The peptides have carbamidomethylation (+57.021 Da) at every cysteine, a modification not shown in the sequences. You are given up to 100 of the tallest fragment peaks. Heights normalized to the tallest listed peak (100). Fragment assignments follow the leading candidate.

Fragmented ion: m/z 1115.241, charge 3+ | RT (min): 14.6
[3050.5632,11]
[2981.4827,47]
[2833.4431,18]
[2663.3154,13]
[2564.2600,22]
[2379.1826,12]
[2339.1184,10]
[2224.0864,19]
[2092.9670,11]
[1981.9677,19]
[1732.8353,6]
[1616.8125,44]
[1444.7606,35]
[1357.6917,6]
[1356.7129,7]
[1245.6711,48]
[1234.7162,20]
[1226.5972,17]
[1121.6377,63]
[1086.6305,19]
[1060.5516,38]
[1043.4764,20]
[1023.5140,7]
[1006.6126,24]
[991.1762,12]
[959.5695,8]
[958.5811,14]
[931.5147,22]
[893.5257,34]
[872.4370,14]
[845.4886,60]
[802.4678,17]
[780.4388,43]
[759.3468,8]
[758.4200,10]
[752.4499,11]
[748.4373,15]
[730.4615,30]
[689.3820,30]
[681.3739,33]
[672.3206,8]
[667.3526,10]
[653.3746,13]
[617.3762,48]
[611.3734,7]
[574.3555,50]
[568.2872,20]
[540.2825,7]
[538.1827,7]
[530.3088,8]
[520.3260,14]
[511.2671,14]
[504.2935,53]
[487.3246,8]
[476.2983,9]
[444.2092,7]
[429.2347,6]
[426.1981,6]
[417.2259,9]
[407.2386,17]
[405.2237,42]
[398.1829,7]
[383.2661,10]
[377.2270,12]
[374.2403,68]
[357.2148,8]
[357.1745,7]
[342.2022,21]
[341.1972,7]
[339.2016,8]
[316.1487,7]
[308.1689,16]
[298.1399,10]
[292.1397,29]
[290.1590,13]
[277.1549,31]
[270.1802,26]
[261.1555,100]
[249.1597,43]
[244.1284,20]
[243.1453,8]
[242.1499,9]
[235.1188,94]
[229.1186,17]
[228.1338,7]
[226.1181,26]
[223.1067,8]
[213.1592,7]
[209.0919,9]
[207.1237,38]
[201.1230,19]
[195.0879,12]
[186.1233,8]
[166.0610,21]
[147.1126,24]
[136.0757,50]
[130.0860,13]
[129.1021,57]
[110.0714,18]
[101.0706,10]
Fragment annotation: 147.1126: y1; 261.1555: y2; 374.2403: y3; 487.3246: y4; 574.3555: y5; 689.3820: y6; 802.4678: y7; 931.5147: y8; 1060.5516: y9; 1245.6711: y11; 1444.7606: y13; 1616.8125: y15; 2564.2600: y23; 2663.3154: y24; 2833.4431: y26; 277.1549: b2; 511.2671: b4; 568.2872: b5; 681.3739: b6; 780.4388: b7; 893.5257: b8; 1006.6126: b9; 1121.6377: b10; 1234.7162: b11; 129.1021: y1-H2O; 130.0860: y1-NH3; 243.1453: y2-H2O; 244.1284: y2-NH3; 357.2148: y3-NH3; 1356.7129: y12-NH3; 2092.9670: y19-NH3; 249.1597: a2; 653.3746: a6; 752.4499: a7; 186.1233: internal GK; 195.0879: internal HG; 201.1230: internal SI; 207.1237: internal PH-CO; 213.1592: internal LV; 228.1338: internal LN; 229.1186: internal LD; 235.1188: internal PH; 242.1499: internal LQ; 270.1802: internal GLV; 292.1397: internal PHG; 298.1399: internal IDS-H2O; 308.1689: internal HGL; 316.1487: internal IDS; 342.2022: internal LLD; 357.1745: internal DLQ; 383.2661: internal GLVL; 398.1829: internal YPH; 405.2237: internal PHGL; 407.2386: internal HGLV; 429.2347: internal IDSI; 444.2092: internal DLQS; 504.2935: internal PHGLV; 617.3762: internal PHGLVL; 101.0706: imm. Q; 110.0714: imm. H; 136.0757: imm. Y
Sequences that fit:
* IYPHGLVLLDLQSYDGDAQGKEEIDSILNK, probability 0.99
PTMs: none | Molecular formula: C149H235N37O50 | Intensity explained: 74% | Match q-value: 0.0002 | Observed mass: 3342.701 Da

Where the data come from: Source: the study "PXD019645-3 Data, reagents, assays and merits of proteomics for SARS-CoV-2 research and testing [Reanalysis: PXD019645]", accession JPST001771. Experimental condition: material: cells. Protein cleavage by trypsin. Analysis was carried out on Orbitrap Fusion Lumos.